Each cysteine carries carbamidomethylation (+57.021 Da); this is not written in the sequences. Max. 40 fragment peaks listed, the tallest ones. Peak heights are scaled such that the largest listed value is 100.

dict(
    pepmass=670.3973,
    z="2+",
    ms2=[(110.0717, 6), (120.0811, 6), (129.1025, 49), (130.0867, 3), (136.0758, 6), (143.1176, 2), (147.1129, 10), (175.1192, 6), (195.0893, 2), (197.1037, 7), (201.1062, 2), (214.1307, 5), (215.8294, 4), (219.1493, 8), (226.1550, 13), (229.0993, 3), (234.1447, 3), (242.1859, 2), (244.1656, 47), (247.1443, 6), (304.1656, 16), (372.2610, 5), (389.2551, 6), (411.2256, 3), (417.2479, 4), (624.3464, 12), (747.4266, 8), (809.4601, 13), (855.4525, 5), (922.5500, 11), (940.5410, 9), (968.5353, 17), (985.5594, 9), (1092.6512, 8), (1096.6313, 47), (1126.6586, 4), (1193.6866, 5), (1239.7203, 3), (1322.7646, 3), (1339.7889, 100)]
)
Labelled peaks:
y1 147.1129
y2 244.1656
y3 372.2610
y10 1126.6586
b2 214.1307
b8 855.4525
b9 968.5353
b10 1096.6313
b11 1193.6866
y1-H2O 129.1025
y1-NH3 130.0867
y2-H2O 226.1550
b2-NH3 197.1037
a9 940.5410
precursor 1339.7889
Possible identities: {"GRPLLGCTIKPK": 0.90}
Modifications: only the fixed ones; Molecular formula: C59H106N18O15S; Monoisotopic mass: 1338.7806 Da; Bonds covered: 5 of 11; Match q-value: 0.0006; Neutral mass: 1338.780 Da

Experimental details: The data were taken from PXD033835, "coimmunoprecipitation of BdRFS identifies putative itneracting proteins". The sample is from Brachypodium distachyon. Experimental condition: material: leaf; health: healthy; extract: co-immunoprecipitation eluate, in-gel trypsin digest. Digestion: trypsin. The mass spectrometer was Q Exactive HF. The peak lists were processed by MaxQuant, which moves fragments of known charge to their 1+ m/z.